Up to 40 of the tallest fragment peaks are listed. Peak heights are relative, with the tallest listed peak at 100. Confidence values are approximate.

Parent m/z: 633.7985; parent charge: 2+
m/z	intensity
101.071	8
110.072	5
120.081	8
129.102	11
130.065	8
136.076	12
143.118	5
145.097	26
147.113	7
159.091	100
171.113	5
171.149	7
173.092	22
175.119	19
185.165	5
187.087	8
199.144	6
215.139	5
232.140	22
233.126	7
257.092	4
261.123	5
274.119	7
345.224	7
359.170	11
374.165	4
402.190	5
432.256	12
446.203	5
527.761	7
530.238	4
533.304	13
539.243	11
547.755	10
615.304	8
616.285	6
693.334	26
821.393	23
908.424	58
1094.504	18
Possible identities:
#1 TAWSQC[Carbamidomethyl]TSIGR	0.99
Calculated mass: 1265.5823 Da
Mass error: +0.1 ppm
Order taken from the database: T1-A2
Peaks accounted for: 101.07 -> Imm-Q, 143.12 -> internal IG-CO, 145.10 -> a2, 159.09 -> Imm-W, 171.11 -> internal IG, 173.09 -> b2, 175.12 -> y1, 232.14 -> y2, 274.12 -> internal WS, 345.22 -> y3, 359.17 -> b3, 432.26 -> y4, 446.20 -> b4, 533.30 -> y5, 539.24 -> y9-NH3(2+), 547.76 -> y9(2+), 693.33 -> y6, 821.39 -> y7, 908.42 -> y8, 1094.50 -> y9

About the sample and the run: Species sampled: Arabidopsis thaliana. Conditions of this sample: material: anthers; time: flower stage 12-15; genotype: QQS overexpression (35S:QQS-Flag); extract: anti-FLAG immunoprecipitation. Digestion of the proteins employed trypsin. Data were collected with HCD fragmentation on LTQ.